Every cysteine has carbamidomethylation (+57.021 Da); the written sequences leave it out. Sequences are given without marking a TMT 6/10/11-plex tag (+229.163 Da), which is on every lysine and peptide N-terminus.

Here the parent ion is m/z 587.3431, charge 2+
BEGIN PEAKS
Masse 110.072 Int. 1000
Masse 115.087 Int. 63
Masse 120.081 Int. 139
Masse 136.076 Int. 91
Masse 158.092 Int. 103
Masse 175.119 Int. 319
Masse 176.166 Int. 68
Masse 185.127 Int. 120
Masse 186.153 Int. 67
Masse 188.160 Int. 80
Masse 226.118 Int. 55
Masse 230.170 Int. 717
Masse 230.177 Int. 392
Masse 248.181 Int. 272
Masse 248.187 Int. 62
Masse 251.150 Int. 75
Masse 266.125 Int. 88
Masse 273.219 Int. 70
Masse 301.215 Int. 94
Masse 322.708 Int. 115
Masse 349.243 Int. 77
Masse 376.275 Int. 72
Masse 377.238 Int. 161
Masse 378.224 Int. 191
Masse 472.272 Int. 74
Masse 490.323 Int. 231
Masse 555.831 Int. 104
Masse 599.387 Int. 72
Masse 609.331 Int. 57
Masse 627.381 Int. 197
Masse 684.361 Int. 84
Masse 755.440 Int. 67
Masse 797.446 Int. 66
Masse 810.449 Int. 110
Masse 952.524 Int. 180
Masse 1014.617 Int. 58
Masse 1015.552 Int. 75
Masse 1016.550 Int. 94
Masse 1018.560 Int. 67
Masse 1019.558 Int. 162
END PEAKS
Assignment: FLHQMIR - 99%
PTMs: only the fixed ones
Chemical formula: C51[13C]4H89N14[15N]O11S
Cleavages seen: 5 of 6
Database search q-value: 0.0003
Source protein: WASH complex subunit 5 (WASHC5, Q12768)
Location: 530-536
Residues whose order the peaks leave open: M5-I6
Assignments:
175.12 y1+
684.36 y5+
797.45 y6+
377.24 b1+
490.32 b2+
627.38 b3+
755.44 b4+
378.22 b4++
158.09 y1-NH3+
349.24 a1+
599.39 a3+
251.15 int LH
266.13 int HQ
110.07 Imm-H
120.08 Imm-F
230.17 whole tag

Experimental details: The sample under study is from Homo sapiens. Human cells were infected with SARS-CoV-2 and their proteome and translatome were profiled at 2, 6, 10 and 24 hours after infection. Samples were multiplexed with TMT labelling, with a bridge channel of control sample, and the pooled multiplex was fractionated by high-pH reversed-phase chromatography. Digest: trypsin. The peptide ions were fragmented by HCD; the mass spectrometer was Q Exactive HF.